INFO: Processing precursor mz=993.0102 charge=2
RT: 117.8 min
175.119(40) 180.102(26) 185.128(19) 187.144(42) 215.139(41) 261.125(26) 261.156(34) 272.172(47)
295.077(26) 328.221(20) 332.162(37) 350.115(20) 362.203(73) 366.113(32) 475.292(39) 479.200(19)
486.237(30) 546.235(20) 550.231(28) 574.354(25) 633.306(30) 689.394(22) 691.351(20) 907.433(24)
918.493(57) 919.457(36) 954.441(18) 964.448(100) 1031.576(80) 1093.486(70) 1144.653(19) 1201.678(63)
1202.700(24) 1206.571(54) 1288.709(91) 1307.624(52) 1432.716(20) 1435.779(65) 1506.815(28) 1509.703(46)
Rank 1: LAM[+15.9949]M[+15.9949]AFSGILTQDVITGGK [very strong, 99%]
Elemental formula: C86H145N21O28S2 | Calculated monoisotopic mass: 1984.0009 Da | Mass error: +2.5 ppm | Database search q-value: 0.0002 | Stretches of unproven order: L1-A2, T11-D13, G17-K19
Fragment annotation:
185.128 b2
187.144 internal LT-CO
215.139 internal LT
261.156 y3
295.077 internal M[+15.9949]M[+15.9949]
328.221 internal ILT
332.162 b3
362.203 y4
366.113 internal AM[+15.9949]M[+15.9949]
475.292 y5
479.200 b4
486.237 b5-CH4SO
550.231 b5
574.354 y6
633.306 b6-CH4SO
918.493 y9
954.441 b9
1031.576 y10
1144.653 y11
1201.678 y12
1288.709 y13
1435.779 y14
1506.815 y15

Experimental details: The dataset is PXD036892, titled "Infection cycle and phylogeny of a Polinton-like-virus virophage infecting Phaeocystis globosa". Experimental condition: method: Q Exactive HF. Digestion enzyme: trypsin. Spectra were acquired by HCD fragmentation.